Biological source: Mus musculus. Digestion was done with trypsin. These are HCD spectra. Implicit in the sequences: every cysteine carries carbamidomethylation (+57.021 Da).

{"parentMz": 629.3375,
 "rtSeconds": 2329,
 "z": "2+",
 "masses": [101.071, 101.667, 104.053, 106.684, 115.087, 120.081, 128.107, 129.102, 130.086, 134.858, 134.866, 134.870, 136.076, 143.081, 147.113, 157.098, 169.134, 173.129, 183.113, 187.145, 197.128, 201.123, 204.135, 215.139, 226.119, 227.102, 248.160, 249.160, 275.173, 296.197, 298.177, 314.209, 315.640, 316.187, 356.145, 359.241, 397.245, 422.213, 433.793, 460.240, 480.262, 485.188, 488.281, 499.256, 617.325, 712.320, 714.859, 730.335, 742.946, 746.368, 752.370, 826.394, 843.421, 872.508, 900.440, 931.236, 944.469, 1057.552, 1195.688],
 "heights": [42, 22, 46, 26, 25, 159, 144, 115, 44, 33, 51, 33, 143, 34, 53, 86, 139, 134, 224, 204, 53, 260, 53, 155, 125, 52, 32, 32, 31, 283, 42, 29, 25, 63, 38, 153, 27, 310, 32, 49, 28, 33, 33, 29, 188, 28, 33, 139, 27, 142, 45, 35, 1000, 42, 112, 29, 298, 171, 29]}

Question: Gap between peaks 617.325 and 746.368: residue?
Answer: Gap: 129.043 | Match: glutamate (E) | Residue mass: 129.043

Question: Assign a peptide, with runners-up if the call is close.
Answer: VTLTPEEEARL (prob. 99%)

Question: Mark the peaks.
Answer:
| m/z | ion |
|---|---|
| 173.129 | a2 |
| 183.113 | b2-H2O |
| 187.145 | int TL-CO |
| 197.128 | int TL-H2O |
| 201.123 | b2 |
| 215.139 | int TL |
| 227.102 | int PE |
| 296.197 | b3-H2O |
| 298.177 | int TLT-H2O |
| 314.209 | b3 |
| 316.187 | int TLT |
| 356.145 | int PEE |
| 359.241 | y3 |
| 397.245 | b4-H2O |
| 422.213 | y7++ |
| 485.188 | int PEEE |
| 488.281 | y4 |
| 617.325 | y5 |
| 746.368 | y6 |
| 826.394 | y7-NH3 |
| 843.421 | y7 |
| 944.469 | y8 |
| 1057.552 | y9 |

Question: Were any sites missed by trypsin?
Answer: Total missed: 1 (after R10).

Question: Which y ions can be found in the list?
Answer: y3, y4, y5, y6, y7, y8 and y9.

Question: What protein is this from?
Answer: L-lactate dehydrogenase A chain (Ldha, P06151), residues 306 to 316.